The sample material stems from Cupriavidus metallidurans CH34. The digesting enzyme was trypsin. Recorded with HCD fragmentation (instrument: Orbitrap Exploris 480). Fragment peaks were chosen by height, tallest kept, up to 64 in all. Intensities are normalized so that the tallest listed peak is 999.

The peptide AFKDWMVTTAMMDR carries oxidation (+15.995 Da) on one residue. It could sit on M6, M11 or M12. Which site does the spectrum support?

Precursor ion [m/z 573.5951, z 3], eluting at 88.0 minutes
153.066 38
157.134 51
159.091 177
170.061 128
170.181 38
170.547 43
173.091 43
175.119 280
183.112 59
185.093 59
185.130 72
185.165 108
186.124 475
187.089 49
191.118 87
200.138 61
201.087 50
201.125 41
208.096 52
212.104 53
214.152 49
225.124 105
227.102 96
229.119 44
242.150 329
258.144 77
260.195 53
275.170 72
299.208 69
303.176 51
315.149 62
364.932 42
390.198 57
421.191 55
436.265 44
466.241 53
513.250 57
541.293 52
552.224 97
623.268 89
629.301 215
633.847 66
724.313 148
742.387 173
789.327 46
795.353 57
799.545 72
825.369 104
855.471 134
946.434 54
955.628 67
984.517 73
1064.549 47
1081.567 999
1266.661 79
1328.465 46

The peptide is AFKDWM[Oxidation]VTTAMMDR; the site is M6. When tested against y4 at 552.224, y6 at 724.313 and y7 at 825.369, the placement at M6 holds and the placement at M11 does not. Placement on M6 fits y4 at 552.224, y6 at 724.313 and y7 at 825.369; placement on M12 does not.

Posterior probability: 0.99
Interpreted peaks:
imm(W): 159.091
y1: 175.119
a2: 191.118
y3: 421.191
y4: 552.224
y5: 623.268
y6: 724.313
b6: 795.353
y7: 825.369
Likely co-fragmented peptide: IQVLGKPEILYYQR (3+, m/z 574.00): b2 242.150, y3 466.241, y5 742.387, y6 855.471, y7 984.517, y8 1081.567